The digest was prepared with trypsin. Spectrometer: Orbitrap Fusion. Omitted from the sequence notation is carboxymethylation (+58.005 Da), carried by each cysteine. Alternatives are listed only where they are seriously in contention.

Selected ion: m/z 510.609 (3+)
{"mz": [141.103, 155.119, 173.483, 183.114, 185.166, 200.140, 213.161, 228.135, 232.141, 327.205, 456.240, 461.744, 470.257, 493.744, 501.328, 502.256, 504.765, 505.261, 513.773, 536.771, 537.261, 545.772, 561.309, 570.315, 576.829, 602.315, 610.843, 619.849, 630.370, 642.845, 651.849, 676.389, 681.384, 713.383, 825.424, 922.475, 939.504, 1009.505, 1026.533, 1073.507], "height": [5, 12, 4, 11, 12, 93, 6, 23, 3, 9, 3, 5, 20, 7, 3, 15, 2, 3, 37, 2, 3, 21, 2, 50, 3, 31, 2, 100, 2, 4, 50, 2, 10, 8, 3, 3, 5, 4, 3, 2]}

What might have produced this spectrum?
NIVISPM[+15.9949]EELRGR (99%)

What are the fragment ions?
185.166,internal IV-CO
200.140,a2
213.161,internal IV
228.135,b2
232.141,y2
327.205,b3
470.257,y8-CH4SO 2+
493.744,y8-NH3 2+
501.328,y4
502.256,y8 2+
513.773,y9-CH4SO 2+
536.771,y9-H2O 2+
537.261,y9-NH3 2+
545.772,y9 2+
570.315,y10-CH4SO 2+
602.315,y10 2+
619.849,y11-CH4SO 2+
630.370,y5
642.845,y11-H2O 2+
651.849,y11 2+
939.504,y8-CH4SO
1026.533,y9-CH4SO
1073.507,y9-NH3

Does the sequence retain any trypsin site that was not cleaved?
Missed after R11; count 1.

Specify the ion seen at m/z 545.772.
At m/z 545.772 the ion is y9 2+, which denotes the last 9 residues (SPMEELRGR), charge 2+.